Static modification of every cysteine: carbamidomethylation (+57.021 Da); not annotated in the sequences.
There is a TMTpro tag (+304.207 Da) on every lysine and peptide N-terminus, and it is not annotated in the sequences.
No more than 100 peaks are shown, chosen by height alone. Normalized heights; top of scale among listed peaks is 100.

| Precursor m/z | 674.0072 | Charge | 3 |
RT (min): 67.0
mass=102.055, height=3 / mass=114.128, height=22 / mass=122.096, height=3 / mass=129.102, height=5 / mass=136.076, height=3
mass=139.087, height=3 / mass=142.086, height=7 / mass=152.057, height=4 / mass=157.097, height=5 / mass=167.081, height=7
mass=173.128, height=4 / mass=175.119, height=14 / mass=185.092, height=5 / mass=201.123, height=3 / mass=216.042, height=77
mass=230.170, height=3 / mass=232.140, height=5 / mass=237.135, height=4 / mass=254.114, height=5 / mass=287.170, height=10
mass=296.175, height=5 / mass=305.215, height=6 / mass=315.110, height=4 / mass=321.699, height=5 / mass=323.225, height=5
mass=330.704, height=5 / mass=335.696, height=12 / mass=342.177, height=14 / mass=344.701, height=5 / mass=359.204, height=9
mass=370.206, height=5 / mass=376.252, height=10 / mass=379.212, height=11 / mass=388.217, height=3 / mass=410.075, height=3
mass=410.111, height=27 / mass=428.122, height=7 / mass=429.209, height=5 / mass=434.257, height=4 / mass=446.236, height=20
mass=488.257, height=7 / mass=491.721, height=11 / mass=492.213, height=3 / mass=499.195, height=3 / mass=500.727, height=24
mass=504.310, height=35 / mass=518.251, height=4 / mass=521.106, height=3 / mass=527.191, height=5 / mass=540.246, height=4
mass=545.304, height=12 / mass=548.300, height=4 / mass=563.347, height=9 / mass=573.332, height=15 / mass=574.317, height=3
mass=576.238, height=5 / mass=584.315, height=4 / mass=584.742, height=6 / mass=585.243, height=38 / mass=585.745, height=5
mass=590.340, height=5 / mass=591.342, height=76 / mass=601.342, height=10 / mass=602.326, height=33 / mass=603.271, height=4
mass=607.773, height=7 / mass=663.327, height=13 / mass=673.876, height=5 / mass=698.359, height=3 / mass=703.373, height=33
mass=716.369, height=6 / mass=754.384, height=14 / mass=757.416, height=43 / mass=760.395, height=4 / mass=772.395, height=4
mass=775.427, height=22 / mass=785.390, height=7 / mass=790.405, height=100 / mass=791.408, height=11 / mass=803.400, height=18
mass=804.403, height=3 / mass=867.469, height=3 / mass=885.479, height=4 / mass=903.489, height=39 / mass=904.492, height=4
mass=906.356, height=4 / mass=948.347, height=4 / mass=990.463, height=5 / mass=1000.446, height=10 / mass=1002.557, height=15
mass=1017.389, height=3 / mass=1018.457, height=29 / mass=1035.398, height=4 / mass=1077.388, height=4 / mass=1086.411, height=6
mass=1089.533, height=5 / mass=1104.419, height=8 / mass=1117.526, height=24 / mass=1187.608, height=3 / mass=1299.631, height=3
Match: AQSPSY[Phospho]VISTGVSPSR (very high)
Calculated mass: 2018.9999 Da | Mass error: -0.1 ppm | Matched intensity: 66% | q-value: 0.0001 | From protein: Plakophilin-4 (PKP4, Q99569) | Location: 219-234 | Protein's organism: Homo sapiens | Neutral mass: 2019.000 Da | Residues whose order the peaks leave open: P4-S5, P14-S15
Identified fragments:
129.102 internal GV-CO
136.076 immonium Y
157.097 internal GV
167.081 internal SP-H2O
173.128 internal IS-CO
175.119 y1
185.092 internal SP
201.123 internal IS
216.042 immonium Y(ph)
305.215 whole tag
342.177 y3-NH3
359.204 y3
376.252 b1
410.111 internal PSY[Phospho]-H2O
428.122 internal PSY[Phospho]
429.209 y4-NH3
446.236 y4
504.310 b2
527.191 internal PSY[Phospho]V
545.304 y5
563.347 a3
573.332 b3-H2O
574.317 b3-NH3
584.315 y6-H2O
591.342 b3
602.326 y6
703.373 y7
757.416 b5-H2O
772.395 y8-H2O
775.427 b5
790.405 y8
791.408 y8 isotope
885.479 y9-H2O
903.489 y9
904.492 y9 isotope
990.463 a6
1000.446 b6-H2O
1002.557 y10
1018.457 b6
1089.533 a7
1117.526 b7
1299.631 b9-H2O

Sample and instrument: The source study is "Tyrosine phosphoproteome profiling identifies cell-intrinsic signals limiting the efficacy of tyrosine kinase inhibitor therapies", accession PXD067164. The biological material was derived from Homo sapiens. The sample: material: cultured cancer cells; medium: RPMI-1640 with 10% FBS; extract: phosphotyrosine peptide immunoprecipitation then Fe-NTA enrichment. The peptides result from digestion with trypsin. MS instrument: Orbitrap Exploris 480 | fragmentation: HCD.